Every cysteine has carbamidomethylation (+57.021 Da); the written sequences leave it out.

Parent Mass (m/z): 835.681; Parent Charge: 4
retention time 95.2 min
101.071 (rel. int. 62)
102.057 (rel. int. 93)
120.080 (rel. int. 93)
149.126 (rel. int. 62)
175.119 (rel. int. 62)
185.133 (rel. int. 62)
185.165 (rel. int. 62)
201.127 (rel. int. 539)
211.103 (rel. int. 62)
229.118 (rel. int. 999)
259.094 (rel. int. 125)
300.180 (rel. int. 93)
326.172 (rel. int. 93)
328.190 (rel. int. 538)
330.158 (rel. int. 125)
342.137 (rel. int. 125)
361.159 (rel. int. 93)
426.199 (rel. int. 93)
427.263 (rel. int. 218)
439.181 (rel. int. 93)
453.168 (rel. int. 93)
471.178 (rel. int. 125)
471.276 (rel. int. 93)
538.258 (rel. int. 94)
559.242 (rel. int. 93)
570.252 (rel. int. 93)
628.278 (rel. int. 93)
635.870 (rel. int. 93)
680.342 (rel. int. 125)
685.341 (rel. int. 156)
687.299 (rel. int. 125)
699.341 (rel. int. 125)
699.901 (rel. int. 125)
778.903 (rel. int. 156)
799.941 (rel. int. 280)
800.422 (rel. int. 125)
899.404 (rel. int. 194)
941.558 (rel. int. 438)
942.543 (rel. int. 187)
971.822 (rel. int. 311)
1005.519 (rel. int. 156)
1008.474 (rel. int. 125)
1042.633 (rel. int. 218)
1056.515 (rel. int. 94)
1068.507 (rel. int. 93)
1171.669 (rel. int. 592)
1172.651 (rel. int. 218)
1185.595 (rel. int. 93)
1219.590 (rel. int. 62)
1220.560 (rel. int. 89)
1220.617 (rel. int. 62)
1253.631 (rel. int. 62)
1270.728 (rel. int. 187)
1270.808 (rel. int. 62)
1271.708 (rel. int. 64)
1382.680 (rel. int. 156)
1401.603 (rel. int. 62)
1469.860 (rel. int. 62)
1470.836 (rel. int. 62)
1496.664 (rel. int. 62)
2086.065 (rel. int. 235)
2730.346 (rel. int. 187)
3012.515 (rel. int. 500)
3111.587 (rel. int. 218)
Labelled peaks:
  941.558 y8
  1042.633 y9
  1171.669 y10
  1270.728 y11
  635.870 y11 2+
  699.901 y12 2+
  799.941 y14 2+
  971.822 y25 3+
  3012.515 y26
  3111.587 y27
  229.118 b2
  328.190 b3
  427.263 b4
  685.341 b6
  1382.680 b12
  201.127 a2
  259.094 internal-EE
  326.172 internal-PEV
  101.071 imm Q
Top hit: DLVVEETEKPIEETEEAQVETPEVVEIKK [high]
Modifications: none
Molecular formula: C145H239N33O56
Monoisotopic mass: 3338.6868 Da
Intensity explained: 55%
Bonds covered: 11 of 28
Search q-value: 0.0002
Organism: Arabidopsis thaliana
Order not fixed by the main ion series: D1-L2, T7-E12, E13-E15, E16-A17, P22-K29

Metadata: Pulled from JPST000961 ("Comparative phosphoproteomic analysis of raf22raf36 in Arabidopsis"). The sample was obtained from Arabidopsis thaliana. The digestion used trypsin. Instrument: TripleTOF 5600.